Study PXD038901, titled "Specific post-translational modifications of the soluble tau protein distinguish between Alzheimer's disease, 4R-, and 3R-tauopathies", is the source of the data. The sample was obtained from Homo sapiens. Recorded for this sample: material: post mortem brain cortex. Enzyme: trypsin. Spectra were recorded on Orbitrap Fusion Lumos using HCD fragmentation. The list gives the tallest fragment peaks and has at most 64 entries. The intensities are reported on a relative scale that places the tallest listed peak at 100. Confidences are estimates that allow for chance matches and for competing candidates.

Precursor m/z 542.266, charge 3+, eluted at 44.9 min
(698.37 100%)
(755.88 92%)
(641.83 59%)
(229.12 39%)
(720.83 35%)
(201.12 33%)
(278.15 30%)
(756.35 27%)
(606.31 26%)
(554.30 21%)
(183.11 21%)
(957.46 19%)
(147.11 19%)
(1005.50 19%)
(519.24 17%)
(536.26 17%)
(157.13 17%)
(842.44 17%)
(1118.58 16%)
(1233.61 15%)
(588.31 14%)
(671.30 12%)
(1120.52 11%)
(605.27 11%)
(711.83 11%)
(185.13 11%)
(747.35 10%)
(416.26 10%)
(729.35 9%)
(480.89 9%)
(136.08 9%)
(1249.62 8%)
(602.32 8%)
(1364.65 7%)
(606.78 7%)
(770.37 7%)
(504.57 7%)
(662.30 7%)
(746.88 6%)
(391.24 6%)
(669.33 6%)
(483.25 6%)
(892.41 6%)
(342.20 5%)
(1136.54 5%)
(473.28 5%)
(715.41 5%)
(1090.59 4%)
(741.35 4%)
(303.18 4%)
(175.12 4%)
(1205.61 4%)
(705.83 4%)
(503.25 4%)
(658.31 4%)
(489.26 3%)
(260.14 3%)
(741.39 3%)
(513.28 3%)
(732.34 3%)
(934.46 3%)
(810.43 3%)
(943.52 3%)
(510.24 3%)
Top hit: LAVEALSSLDGDLAGR with a calcium ion in place of two protons (+37.947 Da); the site is not settled
Posterior probability: 0.90
Protein match: Creatine kinase B-type (CKB, P12277); Protein positions: 157-172
Fragment annotation:
a2: 157.13
y1: 175.12
b2: 185.13
y3: 303.18
y4: 416.26
y14(3+): 480.89
y15(3+): 504.57
y5-18: 513.28
parent-18(3+): 536.26
y6: 588.31
y12(2+): 606.78
y13-18(2+): 662.30
y13(2+): 671.30
y14-18(2+): 711.83
y14(2+): 720.83
y15-18(2+): 747.35
y15(2+): 756.35